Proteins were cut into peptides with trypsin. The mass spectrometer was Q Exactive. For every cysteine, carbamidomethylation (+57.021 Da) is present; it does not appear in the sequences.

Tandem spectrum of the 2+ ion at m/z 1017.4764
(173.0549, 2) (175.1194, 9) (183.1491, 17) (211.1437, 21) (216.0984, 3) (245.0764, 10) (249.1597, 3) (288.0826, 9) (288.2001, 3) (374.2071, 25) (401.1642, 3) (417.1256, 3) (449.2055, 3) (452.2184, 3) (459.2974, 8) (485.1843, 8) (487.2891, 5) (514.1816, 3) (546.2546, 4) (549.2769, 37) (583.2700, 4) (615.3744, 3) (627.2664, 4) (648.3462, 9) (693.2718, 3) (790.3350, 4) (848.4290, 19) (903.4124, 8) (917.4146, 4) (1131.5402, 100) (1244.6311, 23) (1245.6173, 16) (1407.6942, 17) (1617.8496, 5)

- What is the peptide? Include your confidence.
  GDDEPIYLPADAEVPYNR (99%)

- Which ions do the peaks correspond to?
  {"b2": 173.0549, "y1": 175.1194, "int. PI-CO": 183.1491, "int. PI": 211.1437, "int. DE": 245.0764, "b3": 288.0826, "int. PIY": 374.2071, "b4": 417.1256, "y3": 452.2184, "int. PIYL": 487.2891, "b5": 514.1816, "y4": 549.2769, "int. PADAEV": 583.2700, "b6": 627.2664, "y5": 648.3462, "b7": 790.3350, "y7": 848.4290, "b8": 903.4124, "y10": 1131.5402, "y11": 1244.6311, "y12": 1407.6942, "y14": 1617.8496}

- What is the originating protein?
  Elongation factor P lysine hydroxylase (epmC, P76938), residues 29 to 46.